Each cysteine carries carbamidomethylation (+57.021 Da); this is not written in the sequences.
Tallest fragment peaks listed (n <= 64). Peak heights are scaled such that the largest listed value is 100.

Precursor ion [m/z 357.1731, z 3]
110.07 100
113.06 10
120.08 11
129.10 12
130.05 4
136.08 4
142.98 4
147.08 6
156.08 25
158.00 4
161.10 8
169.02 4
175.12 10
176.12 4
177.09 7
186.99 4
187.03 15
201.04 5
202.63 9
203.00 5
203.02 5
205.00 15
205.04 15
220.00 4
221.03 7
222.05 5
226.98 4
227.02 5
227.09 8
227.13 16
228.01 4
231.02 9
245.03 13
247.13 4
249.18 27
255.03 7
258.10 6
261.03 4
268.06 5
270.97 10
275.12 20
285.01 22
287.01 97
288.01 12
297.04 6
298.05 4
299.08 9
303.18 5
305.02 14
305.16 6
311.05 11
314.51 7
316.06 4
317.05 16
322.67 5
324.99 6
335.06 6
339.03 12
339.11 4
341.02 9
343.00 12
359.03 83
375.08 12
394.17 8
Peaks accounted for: [(175.12, "y1 +R"), (202.63, "y3++ +TK"), (322.67, "y5-H2O++")]
Possible sequences: {"M(ox)M(ox)IEETKR": "35%"}

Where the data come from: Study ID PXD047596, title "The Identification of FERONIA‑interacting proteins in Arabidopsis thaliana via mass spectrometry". Organism of origin: Arabidopsis thaliana. The protease here was trypsin. Instrument: Q Exactive HF-X; fragmentation: HCD.